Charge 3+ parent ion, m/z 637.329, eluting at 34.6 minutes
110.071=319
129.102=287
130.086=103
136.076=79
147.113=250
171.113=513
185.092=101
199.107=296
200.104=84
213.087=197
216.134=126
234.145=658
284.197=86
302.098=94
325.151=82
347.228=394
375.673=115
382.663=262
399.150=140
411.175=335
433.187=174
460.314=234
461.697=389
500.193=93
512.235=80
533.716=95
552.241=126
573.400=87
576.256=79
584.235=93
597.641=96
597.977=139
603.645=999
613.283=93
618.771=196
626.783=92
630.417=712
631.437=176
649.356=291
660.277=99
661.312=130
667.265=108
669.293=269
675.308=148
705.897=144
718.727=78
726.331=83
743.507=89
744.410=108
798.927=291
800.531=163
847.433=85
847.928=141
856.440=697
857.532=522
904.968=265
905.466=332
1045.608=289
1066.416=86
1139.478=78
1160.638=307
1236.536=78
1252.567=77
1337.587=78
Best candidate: TPDGEIHDGMGGIGLILSK (0.99)
Elemental formula: C82H136N22O28S
Monoisotopic mass: 1908.9615 Da
Explained intensity: 79%
Cleavages seen: 17 of 18
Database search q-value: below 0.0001
Measured neutral mass: 1908.965 Da
Fragment ions: 603.645 y18 3+; 630.417 y6; 856.440 y17 2+; 234.145 y2; 857.532 y9; 171.113 a2; 347.228 y3; 461.697 b9 2+; 905.466 y18 2+ iso1; 110.071 H immonium; 1160.638 y12; 199.107 b2; 798.927 y16 2+; 649.356 y13 2+; 1045.608 y11; 129.102 y1-H2O; 669.293 b14 2+; 904.968 y18 2+; 147.113 y1; 460.314 y4; 213.087 internal PD; 433.187 b8 2+; 800.531 y8; 705.897 y14 2+; 847.928 y17-NH3 2+; 399.150 internal PDGE; 216.134 y2-H2O; 375.673 b7 2+; 130.086 y1-NH3; 185.092 internal PD-CO; 660.277 b14-H2O 2+; 302.098 internal DGE; 500.193 b5; 613.283 b6; 584.235 b12 2+; 743.507 y7; 573.400 y5; 284.197 internal IGL; 847.433 y17-H2O 2+; 512.235 internal PDGEI; 1337.587 b14

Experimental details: The sample is from Akkermansia muciniphila ATCC BAA-835. Experimental condition: strain: MucT (ATCC BAA-835); material: cells; medium: basal medium; treatment: vehicle control; time: 21 h. Protease: trypsin. MS/MS on Orbitrap Exploris 480, fragmentation by HCD.